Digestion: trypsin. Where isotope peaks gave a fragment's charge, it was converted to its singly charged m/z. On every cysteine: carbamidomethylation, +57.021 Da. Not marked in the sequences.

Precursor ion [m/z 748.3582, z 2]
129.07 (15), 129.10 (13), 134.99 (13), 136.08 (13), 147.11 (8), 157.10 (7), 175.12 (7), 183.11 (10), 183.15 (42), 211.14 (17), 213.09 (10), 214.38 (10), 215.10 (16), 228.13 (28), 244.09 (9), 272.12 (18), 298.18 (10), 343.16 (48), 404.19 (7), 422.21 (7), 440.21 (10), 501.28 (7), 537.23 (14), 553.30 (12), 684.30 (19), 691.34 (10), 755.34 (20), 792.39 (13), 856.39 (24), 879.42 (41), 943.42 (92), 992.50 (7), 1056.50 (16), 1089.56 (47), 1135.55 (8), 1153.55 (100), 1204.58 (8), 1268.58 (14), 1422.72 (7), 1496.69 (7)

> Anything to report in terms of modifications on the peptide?
Yes. Present: oxidation on M13.

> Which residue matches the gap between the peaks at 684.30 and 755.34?
The residue mass of alanine (A) is 71.04, which matches the gap of 71.04.

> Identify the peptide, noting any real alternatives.
AGVDPISTAFDQM[Oxidation]K
Posterior probability: 99%

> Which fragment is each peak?
| m/z | ion |
|---|---|
| 1153.55 | y10 |
| 943.42 | y8 |
| 343.16 | b4 |
| 1089.56 | y10-CH4SO |
| 183.15 | int(PI-CO) |
| 879.42 | y8-CH4SO |
| 228.13 | b3 |
| 856.39 | y7 |
| 755.34 | y6 |
| 684.30 | y5 |
| 272.12 | int(GVD) |
| 211.14 | int(PI) |
| 1056.50 | y9 |
| 215.10 | int(VD) |
| 129.07 | b2 |
| 1268.58 | y11 |
| 537.23 | y4 |
| 792.39 | y7-CH4SO |
| 129.10 | y1-H2O |
| 553.30 | b6 |
| 298.18 | int(PIS) |
| 440.21 | b5 |
| 691.34 | y6-CH4SO |
| 213.09 | int(DP) |
| 244.09 | int(DQ) |
| 1135.55 | y10-H2O |
| 1204.58 | y11-CH4SO |
| 147.11 | y1 |
| 404.19 | y3-H2O |
| 157.10 | int(GV) |
| 992.50 | y9-CH4SO |
| 422.21 | y3 |

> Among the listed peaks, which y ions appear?
y1, y3, y4, y5, y6, y7, y8, y9, y10 and y11.